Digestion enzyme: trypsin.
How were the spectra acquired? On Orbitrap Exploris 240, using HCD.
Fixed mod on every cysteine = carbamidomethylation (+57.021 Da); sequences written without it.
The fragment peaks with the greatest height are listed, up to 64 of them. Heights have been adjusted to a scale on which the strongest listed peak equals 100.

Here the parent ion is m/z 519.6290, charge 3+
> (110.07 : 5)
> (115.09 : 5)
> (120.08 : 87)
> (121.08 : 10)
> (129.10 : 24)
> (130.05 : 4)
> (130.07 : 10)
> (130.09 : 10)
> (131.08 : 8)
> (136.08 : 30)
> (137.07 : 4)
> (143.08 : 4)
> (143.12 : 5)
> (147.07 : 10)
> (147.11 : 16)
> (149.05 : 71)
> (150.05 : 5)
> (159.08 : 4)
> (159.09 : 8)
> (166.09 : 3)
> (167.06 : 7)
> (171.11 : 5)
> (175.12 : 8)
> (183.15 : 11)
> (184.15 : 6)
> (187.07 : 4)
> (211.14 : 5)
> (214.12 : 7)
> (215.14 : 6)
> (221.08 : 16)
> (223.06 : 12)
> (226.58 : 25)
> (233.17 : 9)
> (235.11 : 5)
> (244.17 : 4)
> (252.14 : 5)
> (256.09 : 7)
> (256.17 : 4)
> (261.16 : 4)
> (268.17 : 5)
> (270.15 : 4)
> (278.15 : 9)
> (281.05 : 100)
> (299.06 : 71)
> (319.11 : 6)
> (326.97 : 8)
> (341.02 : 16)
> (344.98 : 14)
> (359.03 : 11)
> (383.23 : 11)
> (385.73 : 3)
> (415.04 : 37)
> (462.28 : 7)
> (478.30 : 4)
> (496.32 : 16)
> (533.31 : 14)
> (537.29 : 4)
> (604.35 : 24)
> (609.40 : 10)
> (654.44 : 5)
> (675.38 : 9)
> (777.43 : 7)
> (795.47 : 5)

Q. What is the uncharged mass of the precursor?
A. 1555.865 Da, which is the difference m/z − 1.00728 multiplied by 3.

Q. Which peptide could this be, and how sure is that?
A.
#1 IPATLIADSAAAALMK | confident

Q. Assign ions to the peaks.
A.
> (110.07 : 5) n/a
> (115.09 : 5) n/a
> (120.08 : 87) n/a
> (121.08 : 10) n/a
> (129.10 : 24) y1-18
> (130.05 : 4) n/a
> (130.07 : 10) n/a
> (130.09 : 10) y1-17
> (131.08 : 8) n/a
> (136.08 : 30) n/a
> (137.07 : 4) n/a
> (143.08 : 4) n/a
> (143.12 : 5) n/a
> (147.07 : 10) n/a
> (147.11 : 16) y1
> (149.05 : 71) n/a
> (150.05 : 5) n/a
> (159.08 : 4) n/a
> (159.09 : 8) n/a
> (166.09 : 3) n/a
> (167.06 : 7) n/a
> (171.11 : 5) n/a
> (175.12 : 8) n/a
> (183.15 : 11) a2
> (184.15 : 6) n/a
> (187.07 : 4) n/a
> (211.14 : 5) b2
> (214.12 : 7) n/a
> (215.14 : 6) n/a
> (221.08 : 16) n/a
> (223.06 : 12) n/a
> (226.58 : 25) n/a
> (233.17 : 9) n/a
> (235.11 : 5) n/a
> (244.17 : 4) n/a
> (252.14 : 5) n/a
> (256.09 : 7) n/a
> (256.17 : 4) n/a
> (261.16 : 4) n/a
> (268.17 : 5) n/a
> (270.15 : 4) n/a
> (278.15 : 9) y2
> (281.05 : 100) n/a
> (299.06 : 71) n/a
> (319.11 : 6) n/a
> (326.97 : 8) n/a
> (341.02 : 16) n/a
> (344.98 : 14) n/a
> (359.03 : 11) n/a
> (383.23 : 11) b4
> (385.73 : 3) n/a
> (415.04 : 37) n/a
> (462.28 : 7) y4
> (478.30 : 4) b5-18
> (496.32 : 16) b5
> (533.31 : 14) y5
> (537.29 : 4) n/a
> (604.35 : 24) y6
> (609.40 : 10) b6
> (654.44 : 5) n/a
> (675.38 : 9) y7
> (777.43 : 7) n/a
> (795.47 : 5) b8

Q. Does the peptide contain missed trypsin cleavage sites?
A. No missed cleavages.